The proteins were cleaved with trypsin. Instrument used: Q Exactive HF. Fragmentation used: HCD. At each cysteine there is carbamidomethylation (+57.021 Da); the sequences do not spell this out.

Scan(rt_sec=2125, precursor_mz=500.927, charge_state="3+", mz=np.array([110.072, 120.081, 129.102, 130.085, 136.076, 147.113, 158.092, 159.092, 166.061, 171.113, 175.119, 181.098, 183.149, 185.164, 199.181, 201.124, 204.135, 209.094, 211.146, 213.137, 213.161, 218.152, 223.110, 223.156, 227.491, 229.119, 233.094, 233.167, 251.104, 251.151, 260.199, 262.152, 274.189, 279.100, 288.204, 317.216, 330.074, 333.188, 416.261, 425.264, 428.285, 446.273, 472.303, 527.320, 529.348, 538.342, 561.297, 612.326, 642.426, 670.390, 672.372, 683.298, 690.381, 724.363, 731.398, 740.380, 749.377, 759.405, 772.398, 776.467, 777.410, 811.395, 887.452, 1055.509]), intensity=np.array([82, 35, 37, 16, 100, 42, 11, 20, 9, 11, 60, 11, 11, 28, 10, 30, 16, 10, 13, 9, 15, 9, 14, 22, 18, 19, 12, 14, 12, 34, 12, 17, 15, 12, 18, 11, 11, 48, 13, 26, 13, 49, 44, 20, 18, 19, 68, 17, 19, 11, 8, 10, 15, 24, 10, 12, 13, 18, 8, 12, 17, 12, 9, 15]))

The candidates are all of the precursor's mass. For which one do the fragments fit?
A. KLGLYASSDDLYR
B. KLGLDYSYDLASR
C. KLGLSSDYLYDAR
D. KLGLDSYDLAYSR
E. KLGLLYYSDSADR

Which one? B, KLGLDYSYDLASR. Tally of matched b and y ions: 1 for A, 11 for B, 2 for C, 5 for D and 2 for E.

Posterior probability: 0.99
Fragment assignments: [(175.119, "y1"), (262.152, "y2"), (333.188, "y3"), (446.273, "y4"), (561.297, "y5"), (724.363, "y6"), (811.395, "y7"), (527.320, "b5"), (690.381, "b6"), (777.410, "b7"), (1055.509, "b9"), (158.092, "y1-NH3"), (672.372, "b6-H2O"), (759.405, "b7-H2O"), (136.076, "Y immonium")]